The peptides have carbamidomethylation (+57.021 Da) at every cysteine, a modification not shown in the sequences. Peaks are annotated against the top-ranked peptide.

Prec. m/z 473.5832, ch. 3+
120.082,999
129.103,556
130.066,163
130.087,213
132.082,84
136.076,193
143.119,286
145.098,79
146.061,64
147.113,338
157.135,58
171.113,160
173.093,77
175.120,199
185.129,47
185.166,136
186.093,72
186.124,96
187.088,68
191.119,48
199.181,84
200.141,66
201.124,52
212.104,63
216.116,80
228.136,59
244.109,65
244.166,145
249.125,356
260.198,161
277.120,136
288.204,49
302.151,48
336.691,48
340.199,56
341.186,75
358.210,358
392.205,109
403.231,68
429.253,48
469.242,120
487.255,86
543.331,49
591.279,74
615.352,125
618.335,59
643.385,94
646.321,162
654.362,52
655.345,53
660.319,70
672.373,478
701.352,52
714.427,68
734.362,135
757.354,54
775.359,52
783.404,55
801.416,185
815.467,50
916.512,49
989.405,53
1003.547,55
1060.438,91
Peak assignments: 147.113 = y1+ | 429.253 = y4+ | 643.385 = y6+ | 714.427 = y7+ | 815.467 = y8+ | 916.512 = y9+ | 1003.547 = y10+ | 244.109 = b2+ | 129.103 = y1-H2O+ | 130.087 = y1-NH3+ | 216.116 = a2+
Proposed peptide: GWTASTTATID(-18.01)GKK
ID confidence: very low, 30%
Competing matches: GWTASTTAT(-18.01)IDGKK, very low, 5%; anything else, medium, 65%
Same sequence; the site is what is uncertain.
Precursor neutral mass: 1417.728 Da

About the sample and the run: Organism(s): Arabidopsis thaliana. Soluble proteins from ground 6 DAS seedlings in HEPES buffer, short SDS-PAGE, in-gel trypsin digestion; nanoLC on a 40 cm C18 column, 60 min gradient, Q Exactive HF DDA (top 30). Sample details: strain: Col-0; genotype: wild type; material: seedlings (cotyledons); treatment: lincomycin; time: 6 days after sowing; extract: soluble protein fraction. The proteins were cleaved with trypsin.